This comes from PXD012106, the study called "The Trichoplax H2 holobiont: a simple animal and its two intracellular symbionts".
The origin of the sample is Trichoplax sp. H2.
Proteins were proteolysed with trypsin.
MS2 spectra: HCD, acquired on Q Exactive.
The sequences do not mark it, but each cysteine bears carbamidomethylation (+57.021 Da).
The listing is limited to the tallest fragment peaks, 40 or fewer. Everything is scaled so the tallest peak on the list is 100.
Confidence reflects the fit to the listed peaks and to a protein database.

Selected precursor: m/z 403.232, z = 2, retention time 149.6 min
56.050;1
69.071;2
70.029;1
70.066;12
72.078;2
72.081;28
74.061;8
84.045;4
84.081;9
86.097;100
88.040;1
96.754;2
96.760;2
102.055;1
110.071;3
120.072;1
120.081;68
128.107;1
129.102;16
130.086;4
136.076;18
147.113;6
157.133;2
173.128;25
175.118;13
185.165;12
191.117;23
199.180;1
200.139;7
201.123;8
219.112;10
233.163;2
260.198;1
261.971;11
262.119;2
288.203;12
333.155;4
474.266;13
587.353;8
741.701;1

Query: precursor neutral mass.
Computed: 804.449 Da. Method: (m/z − 1.00728) × 2.

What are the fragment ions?
175.118 y1 | 288.203 y2 | 474.266 y4 | 587.353 y5 | 219.112 b2 | 191.117 a2 | 84.045 imm. E-H2O | 86.097 imm. L/I | 102.055 imm. E | 120.081 imm. F

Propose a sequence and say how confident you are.
FAIGELR (0.90)

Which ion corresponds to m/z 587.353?
For m/z 587.353, the assignment is y5: the last 5 residues (IGELR), charge 1+.

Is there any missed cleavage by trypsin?
Count: 0.

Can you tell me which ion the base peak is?
That's imm. L/I at m/z 86.097, in other words the immonium ion of leucine or isoleucine.

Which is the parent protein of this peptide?
Uncharacterized protein (TRIADDRAFT_22811, B3RT39, Trichoplax adhaerens), residues 170 to 176.